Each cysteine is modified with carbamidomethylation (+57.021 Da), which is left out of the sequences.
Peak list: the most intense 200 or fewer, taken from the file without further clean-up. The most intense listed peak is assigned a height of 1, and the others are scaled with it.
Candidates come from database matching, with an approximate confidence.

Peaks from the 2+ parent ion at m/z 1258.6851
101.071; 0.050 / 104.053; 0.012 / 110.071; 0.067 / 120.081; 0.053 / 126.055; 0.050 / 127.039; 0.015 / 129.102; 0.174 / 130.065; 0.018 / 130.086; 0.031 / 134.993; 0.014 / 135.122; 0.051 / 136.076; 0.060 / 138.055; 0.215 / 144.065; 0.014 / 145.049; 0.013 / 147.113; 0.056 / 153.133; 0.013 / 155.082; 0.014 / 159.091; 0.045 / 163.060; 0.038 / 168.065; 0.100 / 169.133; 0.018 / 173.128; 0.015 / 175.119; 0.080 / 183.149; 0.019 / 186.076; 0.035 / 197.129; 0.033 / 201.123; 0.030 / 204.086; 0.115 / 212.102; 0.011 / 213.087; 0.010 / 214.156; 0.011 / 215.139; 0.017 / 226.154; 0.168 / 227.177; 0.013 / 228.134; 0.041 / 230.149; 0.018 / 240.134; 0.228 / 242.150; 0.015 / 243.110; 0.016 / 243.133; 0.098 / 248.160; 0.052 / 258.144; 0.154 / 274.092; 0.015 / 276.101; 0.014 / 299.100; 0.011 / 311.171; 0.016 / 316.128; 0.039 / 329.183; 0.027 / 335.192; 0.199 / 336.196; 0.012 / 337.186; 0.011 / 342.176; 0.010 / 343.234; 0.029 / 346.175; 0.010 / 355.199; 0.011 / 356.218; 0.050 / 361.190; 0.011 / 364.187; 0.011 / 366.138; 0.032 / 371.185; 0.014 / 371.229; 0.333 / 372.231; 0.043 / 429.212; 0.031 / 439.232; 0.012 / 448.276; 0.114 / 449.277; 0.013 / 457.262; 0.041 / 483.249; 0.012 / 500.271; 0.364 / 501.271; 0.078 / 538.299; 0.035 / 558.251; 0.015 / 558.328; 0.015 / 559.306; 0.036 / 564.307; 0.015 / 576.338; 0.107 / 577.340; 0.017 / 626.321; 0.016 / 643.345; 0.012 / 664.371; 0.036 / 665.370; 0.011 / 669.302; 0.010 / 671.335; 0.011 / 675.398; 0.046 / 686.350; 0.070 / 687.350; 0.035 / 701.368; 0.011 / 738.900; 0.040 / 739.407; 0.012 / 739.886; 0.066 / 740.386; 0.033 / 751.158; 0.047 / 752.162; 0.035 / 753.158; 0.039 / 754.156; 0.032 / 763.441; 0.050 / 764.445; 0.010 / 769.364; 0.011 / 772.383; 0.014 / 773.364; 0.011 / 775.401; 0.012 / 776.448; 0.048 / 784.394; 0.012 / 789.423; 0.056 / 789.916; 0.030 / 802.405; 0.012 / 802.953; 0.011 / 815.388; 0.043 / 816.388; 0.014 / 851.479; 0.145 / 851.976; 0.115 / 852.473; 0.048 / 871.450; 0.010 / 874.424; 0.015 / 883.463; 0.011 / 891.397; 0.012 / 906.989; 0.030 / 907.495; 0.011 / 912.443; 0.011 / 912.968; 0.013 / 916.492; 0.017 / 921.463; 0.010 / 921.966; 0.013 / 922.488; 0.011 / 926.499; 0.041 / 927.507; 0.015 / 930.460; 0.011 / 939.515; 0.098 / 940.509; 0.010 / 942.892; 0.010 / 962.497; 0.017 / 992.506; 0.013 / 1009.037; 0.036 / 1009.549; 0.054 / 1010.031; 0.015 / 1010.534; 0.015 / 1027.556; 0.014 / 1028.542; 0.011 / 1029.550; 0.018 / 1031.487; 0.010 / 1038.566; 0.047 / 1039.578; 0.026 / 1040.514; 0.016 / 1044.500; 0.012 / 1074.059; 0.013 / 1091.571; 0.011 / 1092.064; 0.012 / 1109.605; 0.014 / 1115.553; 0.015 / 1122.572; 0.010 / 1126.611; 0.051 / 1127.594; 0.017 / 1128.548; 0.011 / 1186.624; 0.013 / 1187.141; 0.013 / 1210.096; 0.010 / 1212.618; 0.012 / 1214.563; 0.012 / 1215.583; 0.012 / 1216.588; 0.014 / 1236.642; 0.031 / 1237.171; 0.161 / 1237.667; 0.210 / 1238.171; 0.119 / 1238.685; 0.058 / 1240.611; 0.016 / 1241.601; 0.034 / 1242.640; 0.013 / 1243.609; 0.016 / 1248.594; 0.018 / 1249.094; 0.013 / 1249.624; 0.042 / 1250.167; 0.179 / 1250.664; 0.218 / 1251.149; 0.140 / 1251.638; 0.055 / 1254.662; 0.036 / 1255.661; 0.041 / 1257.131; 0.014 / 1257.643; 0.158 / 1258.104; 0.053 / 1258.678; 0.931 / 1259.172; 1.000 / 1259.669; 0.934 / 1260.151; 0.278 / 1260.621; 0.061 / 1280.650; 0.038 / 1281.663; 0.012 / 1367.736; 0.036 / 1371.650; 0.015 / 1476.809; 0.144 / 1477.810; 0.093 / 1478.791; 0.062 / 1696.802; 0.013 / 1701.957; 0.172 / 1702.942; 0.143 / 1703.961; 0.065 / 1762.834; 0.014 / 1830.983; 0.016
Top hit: [Carbamyl]-TILEWEPKPVNQVYTVQISTK - strong, 90%
Mods: carbamylation on the N-terminus; Precursor mass error: +9.3 ppm; Matched intensity: 66%; Source protein: Tissue factor (F3, P13726); Protein's organism: Homo sapiens; Neutral mass: 2515.356 Da; Residues whose order the peaks leave open: T1-I2, P9-V10, N11-Q12
Fragment assignments: y1 +K = 147.113; y2 +T = 248.160; y3 +S = 335.192; y4 +I = 448.276; y5 +Q = 576.338; y6 +V = 675.398; y7 +T = 776.448; y8 +Y = 939.515; y9 +V = 1038.566; y13 = 1476.809; y13++ = 738.900; y14++ +K = 802.953; y15 +P = 1701.957; y15++ = 851.479; y16 +E = 1830.983; y17++ +W = 1009.037; b2 +[Carbamyl]-TI = 258.144; b3 +L = 371.229; b4 +E = 500.271; b5 +W = 686.350; b6 +E = 815.388; b7 +P = 912.443; b10 +KPV = 1236.642; b12++ +NQ = 739.886; b13++ +V = 789.423; b15++ +YT = 921.463; b18++ +VQI = 1091.571; y1-H2O = 129.102; y1-NH3 = 130.086; y5-H2O = 558.328; y5-NH3 = 559.306; y8-NH3 = 922.488; y16-H2O++ = 906.989; b2-H2O = 240.134; b15-NH3++ = 912.968; b16-NH3++ = 962.497; a2 = 230.149; a3 = 343.234; precursor-NH3++ = 1250.167; precursor++ = 1258.678; internal PV-CO = 169.133; internal TV-CO = 173.128; internal PV = 197.129; internal TV = 201.123; internal QI-CO = 214.156; internal LE-CO = 215.139; internal PK = 226.154; internal IL = 227.177; internal QV = 228.134; internal QI = 242.150; internal NQ = 243.110; internal LE = 243.133; internal PVN = 311.171; internal EW = 316.128; internal TVQ = 329.183; internal EPK-H2O = 337.186; internal VNQ = 342.176; internal VYT-H2O = 346.175; internal EPK = 355.199; internal ILE = 356.218; internal VYT = 364.187; internal LEW = 429.212; internal PVNQ = 439.232; internal PVNQV = 538.299; imm. Q = 101.071; imm. Y = 136.076; imm. W = 159.091; y3 isotope = 336.196; b3 isotope = 372.231; y4 isotope = 449.277; b4 isotope = 501.271; y5 isotope = 577.340; b5 isotope = 687.350; y13++ isotope = 739.407; b12++ isotope = 740.386; b6 isotope = 816.388; y15++ isotope = 851.976; y15++ 2nd isotope = 852.473; y16-H2O++ isotope = 907.495; b15++ isotope = 921.966; y9 isotope = 1039.578; b18++ isotope = 1092.064; precursor-NH3++ isotope = 1250.664; precursor++ isotope = 1259.172; precursor++ 2nd isotope = 1259.669; y13 isotope = 1477.810

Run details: Taxon: Homo sapiens. The sample was digested using trypsin. MS2 fragmentation method: HCD.